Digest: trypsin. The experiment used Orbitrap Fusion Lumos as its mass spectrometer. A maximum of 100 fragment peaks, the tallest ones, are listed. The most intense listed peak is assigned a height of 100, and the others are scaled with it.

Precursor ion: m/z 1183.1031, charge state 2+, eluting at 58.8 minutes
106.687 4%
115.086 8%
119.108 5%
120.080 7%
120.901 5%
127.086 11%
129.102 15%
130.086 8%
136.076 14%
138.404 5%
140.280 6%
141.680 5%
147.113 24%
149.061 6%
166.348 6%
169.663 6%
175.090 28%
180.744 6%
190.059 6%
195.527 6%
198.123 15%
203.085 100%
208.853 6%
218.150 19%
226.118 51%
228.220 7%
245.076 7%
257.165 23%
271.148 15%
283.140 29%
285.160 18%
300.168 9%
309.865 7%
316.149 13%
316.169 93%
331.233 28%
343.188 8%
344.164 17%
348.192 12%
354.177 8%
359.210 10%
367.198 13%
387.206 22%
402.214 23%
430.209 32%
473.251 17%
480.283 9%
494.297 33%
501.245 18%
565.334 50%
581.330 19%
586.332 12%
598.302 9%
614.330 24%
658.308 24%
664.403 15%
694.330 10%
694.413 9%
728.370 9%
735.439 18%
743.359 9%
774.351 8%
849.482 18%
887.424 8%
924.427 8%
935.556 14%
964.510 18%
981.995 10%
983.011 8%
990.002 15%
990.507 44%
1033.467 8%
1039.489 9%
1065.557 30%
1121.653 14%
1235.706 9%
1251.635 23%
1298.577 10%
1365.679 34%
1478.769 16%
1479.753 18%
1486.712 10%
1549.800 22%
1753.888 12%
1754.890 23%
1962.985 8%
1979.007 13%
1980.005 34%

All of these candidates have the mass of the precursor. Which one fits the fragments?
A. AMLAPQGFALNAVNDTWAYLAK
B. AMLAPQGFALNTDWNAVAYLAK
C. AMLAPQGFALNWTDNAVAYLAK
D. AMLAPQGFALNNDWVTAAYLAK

C
The b and y ion matches total 15 for A, 18 for B, 20 for C and 15 for D.

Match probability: 99%
Fragment ions:
* 203.085 = b2
* 316.169 = b3
* 226.118 = int PQ
* 565.334 = y5
* 1365.679 = y12
* 494.297 = y4
* 430.209 = int PQGF
* 1065.557 = y10
* 283.140 = int PQG
* 331.233 = y3
* 175.090 = a2
* 614.330 = int PQGFAL
* 147.113 = y1
* 1251.635 = y11
* 1754.890 = y16 M+1
* 387.206 = b4
* 1549.800 = y14
* 218.150 = y2
* 849.482 = y8
* 964.510 = y9
* 501.245 = int PQGFA
* 735.439 = y7
* 1478.769 = y13
* 990.002 = y18²⁺
* 129.102 = y1-H2O
* 664.403 = y6
* 198.123 = int PQ-CO
* 136.076 = imm. Y
* 1979.007 = y18
* 348.192 = int AYL
* 1753.888 = y16
* 359.210 = a4
* 130.086 = y1-NH3
* 354.177 = int APQG
* 120.080 = imm. F